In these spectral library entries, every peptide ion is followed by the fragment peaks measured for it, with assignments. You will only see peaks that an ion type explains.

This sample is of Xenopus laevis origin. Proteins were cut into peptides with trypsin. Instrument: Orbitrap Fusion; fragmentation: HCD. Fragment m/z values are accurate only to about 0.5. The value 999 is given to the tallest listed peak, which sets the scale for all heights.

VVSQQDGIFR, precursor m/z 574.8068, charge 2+
(950.4,999) [y(8)]
(171.1,774) [a(2)]
(951.4,751) [y(8) isotope]
(199.1,399) [b(2)]
(735.3,368) [y(6)]
(175.1,314) [y(1)]
(492.3,296) [y(4)]
(607.3,281) [y(5)]
(863.3,174) [y(7)]
(736.3,170) [y(6) isotope]
(322.2,157) [y(2)]
(933.4,112) [y(8)-NH3]
(718.3,101) [y(6)-NH3]
(864.3,100) [y(7) isotope]
(846.3,95) [y(7)-NH3]
(657.4,67) [b(6)]
(1049.5,59) [y(9)]
Confidence in the match: 99%

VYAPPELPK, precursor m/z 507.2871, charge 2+
(235.1,999) [a(2)]
(136.1,767) [imm Y]
(680.3,723) [y(6)]
(129.1,718) [y(1)-H2O]
(263.1,602) [b(2)]
(751.4,579) [y(7)]
(681.4,407) [y(6) isotope]
(244.1,315) [y(2)]
(147.1,271) [y(1)]
(583.3,228) [y(5)]
(357.2,110) [y(3)]
(914.5,86) [y(8)]
Confidence in the match: 99%

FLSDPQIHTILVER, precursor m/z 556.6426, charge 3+
(603.5,999) [y(10)++]
(233.1,730) [a(2)]
(704.4,464) [y(12)++]
(867.5,410) [y(7)]
(120.2,354) [imm F]
(633.3,304) [b(11)++]
(730.4,268) [y(6)]
(868.4,261) [y(7) isotope]
(175.1,240) [y(1)]
(980.5,194) [y(8)]
(516.3,184) [y(4)]
(594.8,162) [y(10)-NH3++ or y(10)-H2O++]
(545.9,144) [y(9)-H2O++]
(425.2,139) [y(7)-H2O++]
(261.1,127) [b(2)]
(981.5,106) [y(8) isotope]
(850.5,70) [y(7)-NH3]
(1108.5,53) [y(9)]
(1205.8,30) [y(10)]
Confidence in the match: 99%